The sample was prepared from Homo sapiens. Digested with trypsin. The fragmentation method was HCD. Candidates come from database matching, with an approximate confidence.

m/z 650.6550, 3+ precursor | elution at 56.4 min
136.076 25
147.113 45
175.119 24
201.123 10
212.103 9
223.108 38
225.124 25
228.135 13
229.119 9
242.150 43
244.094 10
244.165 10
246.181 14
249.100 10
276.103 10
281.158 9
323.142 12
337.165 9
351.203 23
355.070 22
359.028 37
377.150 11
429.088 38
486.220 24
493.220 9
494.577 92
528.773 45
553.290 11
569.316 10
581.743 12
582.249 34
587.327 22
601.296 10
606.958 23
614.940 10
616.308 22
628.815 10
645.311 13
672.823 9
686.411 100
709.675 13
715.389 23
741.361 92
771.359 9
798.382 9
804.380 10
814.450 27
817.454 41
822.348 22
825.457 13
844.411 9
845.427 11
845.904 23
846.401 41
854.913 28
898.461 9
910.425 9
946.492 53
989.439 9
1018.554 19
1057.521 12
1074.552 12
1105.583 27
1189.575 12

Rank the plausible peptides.
#1 LQQM(ox)QAESGFVQHVGFK (0.99)

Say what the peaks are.
y1 +K = 147.11, y3 +GF = 351.20, y5 +HV = 587.33, y6 +Q = 715.39, y7 +V = 814.45, y9 +GF = 1018.55, y10 +S = 1105.58, y10²⁺ = 553.29, y15²⁺ = 854.91, b2 +LQ = 242.15, b5 +QM(ox)Q = 645.31, b9 = 989.44, y15-H2O²⁺ = 845.90, y15-NH3²⁺ = 846.40, y16-NH3²⁺ = 910.43, b2-NH3 = 225.12

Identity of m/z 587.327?
It is y5 at m/z 587.327: the last 5 residues (HVGFK), charge 1+.

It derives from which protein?
ZZ-type zinc finger-containing protein 3 (ZZZ3, Q8IYH5), residues 806 to 822.